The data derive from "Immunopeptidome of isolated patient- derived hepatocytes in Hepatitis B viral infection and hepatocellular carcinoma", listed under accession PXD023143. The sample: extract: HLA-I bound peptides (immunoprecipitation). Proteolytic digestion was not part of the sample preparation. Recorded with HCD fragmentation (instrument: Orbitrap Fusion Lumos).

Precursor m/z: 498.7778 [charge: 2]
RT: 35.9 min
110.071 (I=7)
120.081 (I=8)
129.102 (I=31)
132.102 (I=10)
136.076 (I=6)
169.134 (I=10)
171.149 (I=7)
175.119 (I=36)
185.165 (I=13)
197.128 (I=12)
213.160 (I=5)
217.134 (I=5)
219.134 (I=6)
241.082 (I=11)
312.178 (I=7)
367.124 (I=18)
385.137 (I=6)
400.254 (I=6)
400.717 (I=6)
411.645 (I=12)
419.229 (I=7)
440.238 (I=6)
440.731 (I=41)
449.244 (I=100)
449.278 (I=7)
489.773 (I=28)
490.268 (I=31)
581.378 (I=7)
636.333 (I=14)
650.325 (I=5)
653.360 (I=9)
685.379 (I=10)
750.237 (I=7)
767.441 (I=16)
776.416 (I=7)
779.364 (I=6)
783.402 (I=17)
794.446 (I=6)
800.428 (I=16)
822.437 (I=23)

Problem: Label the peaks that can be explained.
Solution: y1 +R (175.119), y2 +H (312.178), y6 (653.360), y7 +F (800.428), y7^2 (400.717), y8^2 +P (449.244), b2 +VP (197.128), b7 (685.379), b8 +H (822.437), y6-17 (636.333), y7-17 (783.402), y8-17^2 (440.731), a2 (169.134), a8 (794.446), precursor-18^2 (489.773), precursor-17^2 (490.268), immonium H (110.071), immonium F (120.081)

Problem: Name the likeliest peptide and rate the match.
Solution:
#1 VPFGAGRHR (confidence 99%)

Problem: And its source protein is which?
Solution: Lanosterol 14-alpha demethylase (CYP51A1, Q16850), residues 446 to 454.

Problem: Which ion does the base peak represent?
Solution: At m/z 449.244: y8^2, corresponding to the last 8 residues (PFGAGRHR), charge 2+.

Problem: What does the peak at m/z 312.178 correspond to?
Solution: That's y2 at m/z 312.178, in other words the last 2 residues (HR), charge 1+.

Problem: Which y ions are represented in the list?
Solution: y1, y2, y6, y7 and y8.